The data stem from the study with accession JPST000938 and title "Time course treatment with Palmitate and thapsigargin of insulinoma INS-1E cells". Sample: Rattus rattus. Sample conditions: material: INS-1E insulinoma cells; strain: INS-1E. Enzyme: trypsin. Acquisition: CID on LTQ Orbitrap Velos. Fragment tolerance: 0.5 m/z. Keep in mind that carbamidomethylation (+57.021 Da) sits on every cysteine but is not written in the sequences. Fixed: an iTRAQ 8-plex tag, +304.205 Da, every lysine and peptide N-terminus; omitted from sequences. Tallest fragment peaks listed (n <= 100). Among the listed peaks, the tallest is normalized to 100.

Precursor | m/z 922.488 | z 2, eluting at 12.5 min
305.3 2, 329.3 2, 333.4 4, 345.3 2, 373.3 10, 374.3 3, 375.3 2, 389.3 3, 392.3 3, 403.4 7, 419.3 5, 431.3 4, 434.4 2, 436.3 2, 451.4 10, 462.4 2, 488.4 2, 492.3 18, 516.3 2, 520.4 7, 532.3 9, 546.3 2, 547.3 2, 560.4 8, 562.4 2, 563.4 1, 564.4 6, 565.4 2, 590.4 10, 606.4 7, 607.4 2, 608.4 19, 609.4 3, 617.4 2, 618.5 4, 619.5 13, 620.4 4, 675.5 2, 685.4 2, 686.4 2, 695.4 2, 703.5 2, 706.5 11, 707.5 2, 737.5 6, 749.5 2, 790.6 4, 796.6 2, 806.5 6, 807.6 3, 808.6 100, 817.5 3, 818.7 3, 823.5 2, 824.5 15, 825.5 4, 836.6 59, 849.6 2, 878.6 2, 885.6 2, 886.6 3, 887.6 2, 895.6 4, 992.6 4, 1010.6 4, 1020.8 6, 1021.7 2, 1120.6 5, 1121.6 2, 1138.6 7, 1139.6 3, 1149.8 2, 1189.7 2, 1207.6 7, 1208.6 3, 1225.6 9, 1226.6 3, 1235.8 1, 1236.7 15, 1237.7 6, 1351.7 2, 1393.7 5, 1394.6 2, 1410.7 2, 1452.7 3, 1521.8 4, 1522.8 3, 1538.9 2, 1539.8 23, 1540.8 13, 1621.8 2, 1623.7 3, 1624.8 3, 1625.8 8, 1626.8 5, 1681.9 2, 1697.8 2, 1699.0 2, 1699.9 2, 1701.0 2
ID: STDSEVSQSPAK - 0.90
PTMs: only the fixed ones | Elemental formula: C63[13C]14H130N20[15N]2O29 | Monoisotopic mass: 1842.9784 Da | Bonds covered: 8 of 11 | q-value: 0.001
Identified fragments:
451.4: y1
619.5: y3
706.5: y4
1020.8: y7
1236.7: y9
1452.7: y11
392.3: b1
608.4: b3
695.4: b4
824.5: b5
1010.6: b7
1138.6: b8
1225.6: b9
1393.7: b11
817.5: y5-NH3
590.4: b3-H2O
806.5: b5-H2O
992.6: b7-H2O
1120.6: b8-H2O
1207.6: b9-H2O
895.6: a6
609.4: b3 isotope
620.4: y3 isotope
707.5: y4 isotope
807.6: b5-H2O isotope
825.5: b5 isotope
1021.7: y7 isotope
1139.6: b8 isotope
1226.6: b9 isotope
1237.7: y9 isotope
1394.6: b11 isotope